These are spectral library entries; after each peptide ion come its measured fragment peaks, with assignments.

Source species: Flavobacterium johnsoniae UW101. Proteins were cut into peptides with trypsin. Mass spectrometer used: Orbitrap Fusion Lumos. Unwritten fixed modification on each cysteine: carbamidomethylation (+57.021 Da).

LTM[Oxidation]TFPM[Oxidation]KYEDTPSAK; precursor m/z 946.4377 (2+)
167.080  6% internal PS-H2O, 185.091  8% internal PS, 187.143  8% a2, 215.138  11% b2, 218.149  19% y2
221.094  5% internal TM[Oxidation]-CO, 221.127  6%, 231.078  18% internal TM[Oxidation]-H2O, 238.117  7%, 242.148  7%
245.094  11% internal PM[Oxidation], 249.089  22% internal TM[Oxidation], 268.128  6% internal TPS-H2O, 280.164  7%, 286.139  5% internal TPS
305.180  9% y3, 309.191  11%, 332.126  17% internal TM[Oxidation]T-H2O, 344.162  11% b3-H2O, 350.136  6% internal TM[Oxidation]T
362.172  8% b3, 373.188  14% internal PM[Oxidation]K, 381.212  5%, 384.222  8% y4-H2O, 402.233  53% y4
445.209  22% b4-H2O, 463.220  11% b4, 485.269  5% y5-H2O, 503.280  41% y5, 564.282  6%
574.268  5%, 582.292  6%, 592.276  7% b5-H2O, 601.295  8%, 609.800  12% y11-CH4SO^2+
618.307  12% y6, 634.353  15%, 637.281  5%, 641.799  9% y11^2+, 704.377  6%
716.321  14%, 747.349  12% y7, 780.319  10% internal PM[Oxidation]KYED, 799.358  9%, 807.378  5%
817.368  27%, 863.368  6%, 881.367  14%, 882.443  7%, 910.410  26% y8
914.439  10% parent-CH4SO^2+, 964.435  7%, 1001.451  5%, 1038.504  18% y9, 1072.489  9%
1121.536  10% y10-CH4SO, 1200.582  15%, 1218.592  100% y11-CH4SO, 1261.599  6%, 1264.580  5% y11-H2O
1282.590  33% y11, 1365.660  12% y12-CH4SO, 1429.658  5% y12, 1466.709  8% y13-CH4SO
Chance of being right: 0.99

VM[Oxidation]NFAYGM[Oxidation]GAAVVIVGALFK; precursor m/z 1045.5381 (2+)
166.085  92%, 183.112  14% b2-CH4SO, 228.133  15% internal VGA, 230.083  17%, 234.123  22% internal NF-CO
242.149  19% internal AAV, 247.110  100% b2, 262.084  53% internal M[Oxidation]N, 262.117  37% internal NF, 270.180  14% internal AVV
276.169  10% y2-H2O, 290.079  16%, 294.180  63% y2, 297.154  25% b3-CH4SO, 299.170  14% internal GAAV
313.222  11%, 316.128  14%, 333.154  43% a3, 341.216  25% internal AAVV, 345.154  12%
361.152  98% b3, 392.125  17%, 398.238  15%, 404.158  11%, 407.263  24% y3
409.152  45% internal M[Oxidation]NF, 435.168  17%, 437.147  15%, 439.228  16%, 440.284  26%
444.222  11% b4-CH4SO, 463.161  13%, 478.300  21% y4, 480.188  23% internal M[Oxidation]NFA, 480.225  38% a4
481.275  10%, 498.231  12%, 503.223  24%, 508.219  38% b4, 511.321  17%
534.235  22%, 535.321  93% y5, 538.294  16%, 562.229  16% b5-NH3, 579.255  16% b5
602.291  21%, 610.388  13%, 634.388  71% y6, 666.287  12%, 701.358  15%
715.375  10%, 747.471  62% y7, 814.440  13%, 836.391  11%, 846.538  42% y8
945.605  22% y9, 1016.641  26% y10, 1144.697  40% y12, 1227.729  14%, 1284.754  50% y14-CH4SO
1348.752  22% y14, 1447.814  33% y15-CH4SO, 1511.812  14% y15, 1518.850  16% y16-CH4SO
Chance of being right: 0.99